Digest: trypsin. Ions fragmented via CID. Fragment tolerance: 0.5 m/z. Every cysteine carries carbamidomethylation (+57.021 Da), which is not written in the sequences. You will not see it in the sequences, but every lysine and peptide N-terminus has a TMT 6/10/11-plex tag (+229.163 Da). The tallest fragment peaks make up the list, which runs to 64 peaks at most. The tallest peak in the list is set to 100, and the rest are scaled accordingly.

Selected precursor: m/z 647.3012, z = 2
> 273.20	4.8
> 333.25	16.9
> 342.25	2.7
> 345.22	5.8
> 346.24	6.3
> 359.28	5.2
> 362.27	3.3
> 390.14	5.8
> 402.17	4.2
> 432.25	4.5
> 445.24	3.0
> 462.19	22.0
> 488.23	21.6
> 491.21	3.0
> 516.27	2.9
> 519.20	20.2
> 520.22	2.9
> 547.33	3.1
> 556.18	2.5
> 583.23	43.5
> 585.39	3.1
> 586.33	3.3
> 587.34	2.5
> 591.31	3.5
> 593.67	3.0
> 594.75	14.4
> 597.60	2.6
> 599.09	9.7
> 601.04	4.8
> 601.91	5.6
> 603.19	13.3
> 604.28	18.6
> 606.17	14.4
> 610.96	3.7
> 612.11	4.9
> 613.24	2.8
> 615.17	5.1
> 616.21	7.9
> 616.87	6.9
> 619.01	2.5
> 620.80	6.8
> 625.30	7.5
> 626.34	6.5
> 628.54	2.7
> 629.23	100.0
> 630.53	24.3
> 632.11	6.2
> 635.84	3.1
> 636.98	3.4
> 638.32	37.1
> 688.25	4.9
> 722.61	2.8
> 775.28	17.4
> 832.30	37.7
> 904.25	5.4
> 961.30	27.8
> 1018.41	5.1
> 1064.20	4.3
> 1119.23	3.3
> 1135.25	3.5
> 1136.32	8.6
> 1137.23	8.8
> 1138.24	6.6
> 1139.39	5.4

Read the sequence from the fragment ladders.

Converting the precursor at m/z 647.3012 (2+) to neutral mass gives 1292.588 Da.

The y ladder begins at 19.018 (water plus a proton) and is read from the C-terminus:
y? 333.25: +314.23 = a gap (could be Q + W, in either order)
y? 462.19: +128.94 = E
y? 591.31: +129.12 = E
y? 688.25: +96.94 = P
y? 775.28: +87.03 = S
y? 904.25: +128.97 = E
MH+ - last y ion: 389.35 = C(+57.02) with the terminal +229.16

With a proton (1.007) as the starting point, the b ladder from the N-terminus reads:
b1 390.14: +389.13 = C(+57.02) with the terminal +229.16
b2 519.20: +129.06 = E
b3 606.17: +86.97 = S
b5 832.30: +226.13 = a gap (could be E + P, or L/I + L/I, in either order)
b6 961.30: +129.00 = E
b7 1018.41: +57.11 = G
Delta mass, final b ion to full peptide (MH+ minus water): 257.17 = a gap (could be A + W, or C(+57.02) + P, or E + Q, or R + T, in either order)

Result: CESPEEG<gap 257.17>, incomplete where a mass is shown.

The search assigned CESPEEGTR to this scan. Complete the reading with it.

Gap 257.17 -> TR (257.149)
The whole peptide comes to 1292.587 Da, against 1292.588 measured.

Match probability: 0.99
Ions assigned:
ion	m/z
y3	333.25
y4	462.19
y5	591.31
y6	688.25
y7	775.28
y8	904.25
b1	390.14
b2	519.20
b3	606.17
b5	832.30
b6	961.30
b7	1018.41
a2	491.21
parent-H2O++	638.32
b2 iso1	520.22